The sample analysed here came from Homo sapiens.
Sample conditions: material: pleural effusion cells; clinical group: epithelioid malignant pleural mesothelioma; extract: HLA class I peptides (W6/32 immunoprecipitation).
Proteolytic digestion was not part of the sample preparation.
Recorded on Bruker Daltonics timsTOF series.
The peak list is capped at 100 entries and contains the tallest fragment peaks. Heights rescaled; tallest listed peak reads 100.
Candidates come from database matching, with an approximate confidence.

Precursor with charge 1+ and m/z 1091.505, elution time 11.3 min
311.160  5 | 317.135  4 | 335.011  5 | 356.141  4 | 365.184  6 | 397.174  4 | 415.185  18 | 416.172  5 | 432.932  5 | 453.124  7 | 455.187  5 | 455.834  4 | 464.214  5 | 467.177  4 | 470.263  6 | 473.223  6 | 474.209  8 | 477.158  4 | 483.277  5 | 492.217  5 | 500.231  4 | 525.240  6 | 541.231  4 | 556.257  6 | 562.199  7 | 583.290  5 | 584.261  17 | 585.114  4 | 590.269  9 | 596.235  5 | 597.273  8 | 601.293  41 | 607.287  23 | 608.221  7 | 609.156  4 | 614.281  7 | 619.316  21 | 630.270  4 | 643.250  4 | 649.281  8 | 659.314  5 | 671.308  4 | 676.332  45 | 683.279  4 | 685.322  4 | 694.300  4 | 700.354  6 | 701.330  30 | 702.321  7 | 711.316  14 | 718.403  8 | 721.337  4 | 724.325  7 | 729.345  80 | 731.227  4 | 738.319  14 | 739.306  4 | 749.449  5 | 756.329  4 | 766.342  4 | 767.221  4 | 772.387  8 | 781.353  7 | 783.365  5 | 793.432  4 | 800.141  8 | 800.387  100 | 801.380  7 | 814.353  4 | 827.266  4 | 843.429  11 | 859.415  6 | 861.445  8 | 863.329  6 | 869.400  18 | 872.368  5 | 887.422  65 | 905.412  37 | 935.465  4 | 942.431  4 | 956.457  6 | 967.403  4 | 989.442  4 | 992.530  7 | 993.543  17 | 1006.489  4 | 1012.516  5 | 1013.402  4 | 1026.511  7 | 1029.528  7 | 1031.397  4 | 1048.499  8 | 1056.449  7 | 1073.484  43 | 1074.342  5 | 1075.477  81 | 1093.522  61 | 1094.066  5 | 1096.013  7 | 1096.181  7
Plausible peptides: {"SVNDGKQASW": 0.99}
Mods: none; Molecular formula: C46H70N14O17; Calculated monoisotopic mass: 1090.5043 Da; Backbone bonds with an ion: 7 of 9; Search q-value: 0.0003; Observed mass: 1090.498 Da; Order taken from the database: S1-V2, N3-D4
Interpreted peaks: internal NDGK at 415.185 | b4+ at 416.172 | b5-H2O+ at 455.187 | b6-H2O+ at 583.290 | b6-NH3+ at 584.261 | b6+ at 601.293 | y5+ at 619.316 | y6-NH3+ at 659.314 | y6+ at 676.332 | b7-H2O+ at 711.316 | b7+ at 729.345 | a8+ at 772.387 | b8-NH3+ at 783.365 | b8+ at 800.387 | b8+ 13C at 801.380 | a9+ at 859.415 | b9-H2O+ at 869.400 | b9+ at 887.422 | y8+ at 905.412 | precursor-H2O+ at 1073.484